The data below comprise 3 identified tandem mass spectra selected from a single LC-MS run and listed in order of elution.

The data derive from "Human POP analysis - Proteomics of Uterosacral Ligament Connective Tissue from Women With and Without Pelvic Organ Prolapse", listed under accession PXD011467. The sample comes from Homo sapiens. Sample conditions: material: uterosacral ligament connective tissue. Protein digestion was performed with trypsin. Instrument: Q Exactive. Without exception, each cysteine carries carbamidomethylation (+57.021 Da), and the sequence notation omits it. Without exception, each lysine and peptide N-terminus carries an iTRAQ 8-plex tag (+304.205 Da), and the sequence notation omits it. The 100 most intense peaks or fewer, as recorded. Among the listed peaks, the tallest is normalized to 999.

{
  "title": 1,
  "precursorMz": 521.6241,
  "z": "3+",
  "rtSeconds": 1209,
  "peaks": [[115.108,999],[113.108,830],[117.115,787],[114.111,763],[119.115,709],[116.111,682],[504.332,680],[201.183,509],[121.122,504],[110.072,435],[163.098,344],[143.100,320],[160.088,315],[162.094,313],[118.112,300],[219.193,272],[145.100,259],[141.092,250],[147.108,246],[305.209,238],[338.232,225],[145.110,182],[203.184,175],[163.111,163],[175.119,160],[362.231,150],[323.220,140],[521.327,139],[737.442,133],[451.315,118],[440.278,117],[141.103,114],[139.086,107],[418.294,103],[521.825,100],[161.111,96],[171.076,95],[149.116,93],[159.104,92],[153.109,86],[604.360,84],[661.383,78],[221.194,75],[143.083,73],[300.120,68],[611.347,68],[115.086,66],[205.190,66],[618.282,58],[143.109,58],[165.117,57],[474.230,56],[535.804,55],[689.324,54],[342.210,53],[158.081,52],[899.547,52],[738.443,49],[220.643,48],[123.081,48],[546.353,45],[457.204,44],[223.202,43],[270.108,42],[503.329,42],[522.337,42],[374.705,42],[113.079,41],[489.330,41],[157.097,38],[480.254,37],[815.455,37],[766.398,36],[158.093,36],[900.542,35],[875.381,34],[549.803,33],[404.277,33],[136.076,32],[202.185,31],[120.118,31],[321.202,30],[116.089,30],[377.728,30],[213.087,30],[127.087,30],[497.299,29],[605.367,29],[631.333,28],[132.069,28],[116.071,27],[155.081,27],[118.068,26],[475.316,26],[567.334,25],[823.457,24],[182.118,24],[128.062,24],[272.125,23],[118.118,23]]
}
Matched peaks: 451.32: y1, 611.35: y2, 374.71: y3(2+), 480.25: y6(2+), 418.29: b1, 489.33: b2, 604.36: b3, 661.38: b4, 815.46: b6, 110.07: immonium H, 305.21: tag ion, 113.11: reporter ion, 114.11: reporter ion, 115.11: reporter ion, 116.11: reporter ion, 117.12: reporter ion, 118.11: reporter ion, 118.12: reporter ion, 119.12: reporter ion, 120.12: reporter ion, 121.12: reporter ion, 605.37: b3 isotope
First choice: LADGPGHCK
How sure: 0.90
Error: +0.5 ppm; Taxon: Homo sapiens; Neutral mass: 1561.850 Da

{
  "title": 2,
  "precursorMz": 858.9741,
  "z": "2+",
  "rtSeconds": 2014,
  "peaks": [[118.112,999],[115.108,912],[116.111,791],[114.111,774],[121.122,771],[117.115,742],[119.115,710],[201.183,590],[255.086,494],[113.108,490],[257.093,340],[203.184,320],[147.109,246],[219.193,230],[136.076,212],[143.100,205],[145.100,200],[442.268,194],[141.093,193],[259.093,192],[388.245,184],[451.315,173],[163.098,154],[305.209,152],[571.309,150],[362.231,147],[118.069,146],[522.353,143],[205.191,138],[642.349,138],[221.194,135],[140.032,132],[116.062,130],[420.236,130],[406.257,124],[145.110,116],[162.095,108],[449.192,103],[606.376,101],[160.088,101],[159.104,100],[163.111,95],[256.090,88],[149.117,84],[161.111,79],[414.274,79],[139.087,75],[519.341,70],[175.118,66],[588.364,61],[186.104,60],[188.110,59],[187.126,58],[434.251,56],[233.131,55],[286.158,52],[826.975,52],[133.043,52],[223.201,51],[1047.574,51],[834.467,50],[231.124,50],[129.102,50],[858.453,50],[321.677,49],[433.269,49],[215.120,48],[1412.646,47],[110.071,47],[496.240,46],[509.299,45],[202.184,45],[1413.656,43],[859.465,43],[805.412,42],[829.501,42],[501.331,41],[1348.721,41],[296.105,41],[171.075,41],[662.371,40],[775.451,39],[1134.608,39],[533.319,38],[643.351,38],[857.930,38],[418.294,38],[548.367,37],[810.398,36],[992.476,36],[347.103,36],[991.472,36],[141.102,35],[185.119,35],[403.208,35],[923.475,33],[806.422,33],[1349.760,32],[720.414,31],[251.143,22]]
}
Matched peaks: 451.32: y1, 522.35: y2, 406.26: b1, 519.34: b2, 606.38: b3, 834.47: b5, 720.41: y4-CH4SO, 1047.57: y7-CH4SO, 1134.61: y8-CH4SO, 501.33: b2-H2O, 588.36: b3-H2O, 826.98: prec-CH4SO(2+), 305.21: tag ion, 113.11: reporter ion, 114.11: reporter ion, 115.11: reporter ion, 116.11: reporter ion, 117.12: reporter ion, 118.11: reporter ion, 119.12: reporter ion, 121.12: reporter ion
First choice: TISPMVM(+15.99)DAK
How sure: 0.90
Error: -4.4 ppm; Taxon: Homo sapiens; Neutral mass: 1715.934 Da

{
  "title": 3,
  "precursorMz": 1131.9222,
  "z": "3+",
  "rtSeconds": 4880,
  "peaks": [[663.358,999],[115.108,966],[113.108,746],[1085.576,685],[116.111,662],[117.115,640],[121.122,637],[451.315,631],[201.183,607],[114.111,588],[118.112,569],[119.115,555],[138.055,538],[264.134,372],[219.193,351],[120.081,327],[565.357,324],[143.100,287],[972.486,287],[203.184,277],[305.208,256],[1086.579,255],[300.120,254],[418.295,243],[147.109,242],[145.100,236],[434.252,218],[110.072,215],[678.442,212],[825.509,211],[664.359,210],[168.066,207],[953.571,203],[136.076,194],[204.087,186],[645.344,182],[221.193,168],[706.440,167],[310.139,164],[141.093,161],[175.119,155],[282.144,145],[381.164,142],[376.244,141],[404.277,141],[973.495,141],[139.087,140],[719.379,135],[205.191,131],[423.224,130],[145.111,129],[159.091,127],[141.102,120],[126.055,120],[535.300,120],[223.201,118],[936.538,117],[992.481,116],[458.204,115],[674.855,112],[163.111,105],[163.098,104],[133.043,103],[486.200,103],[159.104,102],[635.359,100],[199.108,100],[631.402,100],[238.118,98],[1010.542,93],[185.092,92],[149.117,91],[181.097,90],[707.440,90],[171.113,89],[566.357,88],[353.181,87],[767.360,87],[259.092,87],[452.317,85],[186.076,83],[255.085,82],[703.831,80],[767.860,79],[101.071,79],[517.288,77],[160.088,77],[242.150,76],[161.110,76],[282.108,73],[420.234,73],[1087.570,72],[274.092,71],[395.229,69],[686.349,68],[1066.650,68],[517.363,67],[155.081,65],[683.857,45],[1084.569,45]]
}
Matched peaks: 451.32: y1, 565.36: y2, 678.44: y3, 825.51: y4, 953.57: y5, 1066.65: y6, 434.25: b1, 535.30: b2, 663.36: b3, 972.49: b6, 1085.58: b7, 936.54: y5-NH3, 719.38: y9-NH3(2+), 517.29: b2-H2O, 645.34: b3-H2O, 635.36: a3, 242.15: internal-ALG, 282.11: internal-PSD-H2O, 300.12: internal-PSD, 310.14: internal-PPD, 423.22: internal-PPDL, 101.07: immonium Q, 133.04: immonium C(cam), 159.09: immonium W, 113.11: reporter ion, 114.11: reporter ion, 115.11: reporter ion, 116.11: reporter ion, 117.12: reporter ion, 118.11: reporter ion, 119.12: reporter ion, 121.12: reporter ion, 452.32: y1 isotope, 566.36: y2 isotope, 664.36: b3 isotope, 973.50: b6 isotope, 1086.58: b7 isotope
First choice: ETQPPDLPTTALGGCPSDWIQFLNK
How sure: 0.99
Error: -2.6 ppm; Taxon: Homo sapiens; Neutral mass: 3392.745 Da